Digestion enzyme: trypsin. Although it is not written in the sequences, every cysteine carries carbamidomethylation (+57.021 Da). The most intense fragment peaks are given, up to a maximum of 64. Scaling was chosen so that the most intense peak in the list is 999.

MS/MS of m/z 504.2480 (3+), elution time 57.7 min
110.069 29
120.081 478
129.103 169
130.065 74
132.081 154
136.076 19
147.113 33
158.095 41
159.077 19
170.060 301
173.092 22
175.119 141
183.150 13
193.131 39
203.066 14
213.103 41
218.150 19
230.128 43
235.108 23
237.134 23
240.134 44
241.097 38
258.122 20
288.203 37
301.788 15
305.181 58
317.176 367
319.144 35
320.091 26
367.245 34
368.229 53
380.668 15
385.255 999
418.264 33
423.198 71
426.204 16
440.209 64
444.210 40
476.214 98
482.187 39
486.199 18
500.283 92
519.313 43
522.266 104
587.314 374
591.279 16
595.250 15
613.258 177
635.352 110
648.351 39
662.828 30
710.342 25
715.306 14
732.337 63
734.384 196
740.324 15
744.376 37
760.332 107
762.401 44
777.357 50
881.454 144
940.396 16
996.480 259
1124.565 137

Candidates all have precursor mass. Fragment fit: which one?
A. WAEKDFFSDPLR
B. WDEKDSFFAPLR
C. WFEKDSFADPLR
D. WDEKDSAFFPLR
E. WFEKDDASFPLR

The answer is A. b and y ion matches: 13 for A, 5 for B, 6 for C, 5 for D and 5 for E.

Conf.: 99%
Labelled peaks: immonium F at 120.081; y1 at 175.119; y3++ at 193.131; internal SD at 203.066; a2 at 230.128; internal FS at 235.108; b2 at 258.122; y2 at 288.203; y3-H2O at 367.245; y3-NH3 at 368.229; b6-NH3++ at 380.668; y3 at 385.255; internal AEKD at 444.210; y4 at 500.283; y5 at 587.314; b5-NH3 at 613.258; y11++ at 662.828; y6 at 734.384; b6-NH3 at 760.332; b6 at 777.357; y7 at 881.454; y8 at 996.480; y9 at 1124.565